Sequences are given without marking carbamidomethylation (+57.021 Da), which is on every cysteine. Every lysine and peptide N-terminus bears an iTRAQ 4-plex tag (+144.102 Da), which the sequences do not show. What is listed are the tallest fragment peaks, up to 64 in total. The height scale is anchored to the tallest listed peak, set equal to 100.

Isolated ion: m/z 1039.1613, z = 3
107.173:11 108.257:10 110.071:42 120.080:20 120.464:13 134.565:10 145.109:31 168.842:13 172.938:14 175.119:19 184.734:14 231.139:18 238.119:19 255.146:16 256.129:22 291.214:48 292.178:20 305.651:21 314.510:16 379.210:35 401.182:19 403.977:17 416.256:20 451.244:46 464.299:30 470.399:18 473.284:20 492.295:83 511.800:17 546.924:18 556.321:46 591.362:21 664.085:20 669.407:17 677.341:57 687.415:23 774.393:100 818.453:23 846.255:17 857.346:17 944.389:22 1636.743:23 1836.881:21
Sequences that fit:
#1 FSLVGTSMIFCAGHNTWSNSPPECK | probable
PTMs: only the fixed ones
Error: +0.5 ppm
Source protein: Membrane cofactor protein (Cd46, O88174)
Position in protein: 211-235
Species: Mus musculus
Order not fixed by the main ion series: G5-S20, P22-E23
Peaks accounted for:
110.071 imm H
120.080 imm F
145.109 tag ion
291.214 y(1)
292.178 b(1)
379.210 b(2)
451.244 y(2)
464.299 a(3)
492.295 b(3)
591.362 b(4)
677.341 y(4)
774.393 y(5)
818.453 b(7)-H2O

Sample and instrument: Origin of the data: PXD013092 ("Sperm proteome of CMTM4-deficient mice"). The biological source of the sample is Mus musculus. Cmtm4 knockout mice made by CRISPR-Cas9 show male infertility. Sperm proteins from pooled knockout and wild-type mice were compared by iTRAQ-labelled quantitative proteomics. Experimental condition: material: sperm; itraq mix: Cmtm4 knockout and wild type. The digestion used trypsin. Note that the instrument was Q Exactive.